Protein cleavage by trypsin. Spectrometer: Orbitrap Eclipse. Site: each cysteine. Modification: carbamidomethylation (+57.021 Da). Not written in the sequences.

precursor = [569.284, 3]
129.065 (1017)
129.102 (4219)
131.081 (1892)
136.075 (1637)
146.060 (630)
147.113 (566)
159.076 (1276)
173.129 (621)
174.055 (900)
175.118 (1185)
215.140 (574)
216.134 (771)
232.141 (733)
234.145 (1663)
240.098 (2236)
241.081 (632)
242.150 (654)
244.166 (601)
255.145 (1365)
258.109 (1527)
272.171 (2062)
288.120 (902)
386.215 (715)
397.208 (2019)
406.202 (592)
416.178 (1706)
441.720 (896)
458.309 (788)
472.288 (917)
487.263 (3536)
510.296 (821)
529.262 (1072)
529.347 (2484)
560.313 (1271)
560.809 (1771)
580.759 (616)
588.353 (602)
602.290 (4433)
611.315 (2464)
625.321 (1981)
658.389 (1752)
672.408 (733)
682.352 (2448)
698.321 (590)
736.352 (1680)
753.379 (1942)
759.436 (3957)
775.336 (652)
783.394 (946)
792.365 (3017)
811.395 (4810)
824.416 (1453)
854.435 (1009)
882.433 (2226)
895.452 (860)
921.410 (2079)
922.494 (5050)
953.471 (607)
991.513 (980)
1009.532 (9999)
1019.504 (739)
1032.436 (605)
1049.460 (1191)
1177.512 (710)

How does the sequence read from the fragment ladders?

The precursor is at m/z 569.284, its charge is 3+, and its neutral mass is 1704.830 Da.

The y-ion series, read from the C-terminus, with a start of 19.018 (water plus a proton):
y1 147.113: +128.095 = K
y2 234.145: +87.032 = S
y3 397.208: +163.063 = Y
y4 510.296: +113.088 = L/I
y5 625.321: +115.025 = D
y6 753.379: +128.058 = Q
y7 824.416: +71.037 = A
y8 895.452: +71.036 = A
From: last y ion; to: whole peptide (MH+); difference: 810.39 = residues left unassigned

b ions read from the N-terminal end; the starting point is a proton (1.007):
b(n) 611.315: +610.308 = residues left unassigned
b(n) 682.352: +71.037 = A
b(n) 811.395: +129.043 = E
b(n) 882.433: +71.038 = A
b(n) 953.471: +71.038 = A

From these steps alone: (610.308 Da)AEAAQDLYSK. Leu and Ile weigh the same, so both are written L.

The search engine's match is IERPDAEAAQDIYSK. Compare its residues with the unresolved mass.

IERPD weighs 610.307, for the gap of 610.308.
Peptide mass: 1704.832 Da (calculated).

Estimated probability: 99%
Assigned peaks:
129.102	y1-H2O+
136.075	imm. Y
147.113	y1+
215.140	a2+
216.134	y2-H2O+
234.145	y2+
397.208	y3+
406.202	b7++
441.720	b8++
510.296	y4+
611.315	b5+
625.321	y5+
682.352	b6+
736.352	y6-NH3+
753.379	y6+
811.395	b7+
824.416	y7+
854.435	a8+
882.433	b8+
895.452	y8+
953.471	b9+
Probable second peptide in the scan: KSYTEALIGR, charge 2, m/z 569.32; its peaks: y1+ 175.118, y2+ 232.141, y4+ 458.309, y5+ 529.347, y6+ 658.389, y7+ 759.436, y8+ 922.494, y9+ 1009.532